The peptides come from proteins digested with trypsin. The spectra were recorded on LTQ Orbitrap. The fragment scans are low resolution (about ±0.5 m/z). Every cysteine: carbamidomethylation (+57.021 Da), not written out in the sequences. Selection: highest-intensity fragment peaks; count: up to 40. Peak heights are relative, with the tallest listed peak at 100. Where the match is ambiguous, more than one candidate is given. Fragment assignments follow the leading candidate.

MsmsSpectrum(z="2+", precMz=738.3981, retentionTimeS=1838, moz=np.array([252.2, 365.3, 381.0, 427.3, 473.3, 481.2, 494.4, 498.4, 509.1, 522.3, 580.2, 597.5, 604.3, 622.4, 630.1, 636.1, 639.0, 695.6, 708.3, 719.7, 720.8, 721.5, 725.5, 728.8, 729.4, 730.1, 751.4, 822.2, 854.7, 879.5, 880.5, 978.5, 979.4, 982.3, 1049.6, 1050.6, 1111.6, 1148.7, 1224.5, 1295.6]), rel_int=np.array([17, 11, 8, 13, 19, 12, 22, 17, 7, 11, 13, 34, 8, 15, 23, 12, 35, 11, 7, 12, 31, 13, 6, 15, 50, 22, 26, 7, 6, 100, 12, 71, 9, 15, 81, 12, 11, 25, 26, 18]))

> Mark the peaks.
{"252.2": "y2", "365.3": "y3", "494.4": "y4", "622.4": "y5", "751.4": "y6", "879.5": "y7", "978.5": "y8", "1049.6": "y9", "1148.7": "y10", "639.0": "y11++", "427.3": "b4", "498.4": "b5", "597.5": "b6", "725.5": "b7", "854.7": "b8", "1111.6": "b10", "1224.5": "b11", "1295.6": "b12", "604.3": "y5-H2O", "630.1": "y11-H2O++", "481.2": "b5-NH3", "580.2": "b6-NH3", "708.3": "b7-NH3", "729.4": "p-H2O++", "880.5": "y7 iso1", "979.4": "y8 iso1", "1050.6": "y9 iso1"}

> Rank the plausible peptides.
AQQVAVQEQEIAR[Label:13C(6)]
Conf.: 99%

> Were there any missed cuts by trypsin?
Missed sites: 0.

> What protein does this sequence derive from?
Flotillin-1 (Flot1, O08917), residues 262 to 274.

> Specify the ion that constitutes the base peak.
The ion y7 gives the peak at m/z 879.5; it corresponds to the last 7 residues (QEQEIAR), charge 1+.